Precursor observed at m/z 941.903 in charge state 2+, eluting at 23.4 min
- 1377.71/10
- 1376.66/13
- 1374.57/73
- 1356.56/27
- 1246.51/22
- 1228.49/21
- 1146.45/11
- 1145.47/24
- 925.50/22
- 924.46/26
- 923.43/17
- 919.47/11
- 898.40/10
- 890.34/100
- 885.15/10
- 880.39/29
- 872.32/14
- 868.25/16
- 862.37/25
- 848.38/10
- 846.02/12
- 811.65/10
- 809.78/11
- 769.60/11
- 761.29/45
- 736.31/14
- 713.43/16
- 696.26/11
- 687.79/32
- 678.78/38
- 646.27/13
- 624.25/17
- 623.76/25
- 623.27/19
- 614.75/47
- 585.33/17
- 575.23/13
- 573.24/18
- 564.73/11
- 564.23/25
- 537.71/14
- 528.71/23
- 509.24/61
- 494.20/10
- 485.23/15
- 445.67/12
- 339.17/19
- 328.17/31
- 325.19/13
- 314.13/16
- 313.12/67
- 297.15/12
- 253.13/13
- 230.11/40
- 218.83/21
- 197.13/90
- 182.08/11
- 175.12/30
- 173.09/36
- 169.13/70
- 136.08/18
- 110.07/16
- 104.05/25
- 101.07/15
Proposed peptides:
1) HGHNEADEPSATQPVMY, 0.99
Mods: none
Calculated mass: 1881.7952 Da
Bonds covered: 12 of 16
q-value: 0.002
Termini: one end was not made by the enzyme
Peak annotations: 101.07 -> immonium Q | 104.05 -> immonium M | 110.07 -> immonium H | 136.08 -> immonium Y | 169.13 -> PV-CO internal | 173.09 -> AT internal | 182.08 -> y1 | 197.13 -> PV internal | 230.11 -> TQ internal | 313.12 -> y2 | 314.13 -> b3-H2O | 325.19 -> QPV internal | 328.17 -> PVM internal | 445.67 -> b8++ | 494.20 -> b9++ | 509.24 -> y4 | 528.71 -> b10-H2O++ | 537.71 -> b10++ | 564.23 -> b11-H2O++ | 564.73 -> b11-NH3++ | 573.24 -> b11++ | 575.23 -> b5 | 614.75 -> b12-H2O++ | 623.76 -> b12++ | 646.27 -> b6 | 678.78 -> b13-H2O++ | 687.79 -> b13++ | 736.31 -> b14++ | 761.29 -> b7 | 872.32 -> b8-H2O | 890.34 -> b8 | 1145.47 -> b11 | 1228.49 -> b12-H2O | 1246.51 -> b12 | 1356.56 -> b13-H2O | 1374.57 -> b13

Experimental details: Proteolysis: trypsin. Instrument of acquisition: Q Exactive.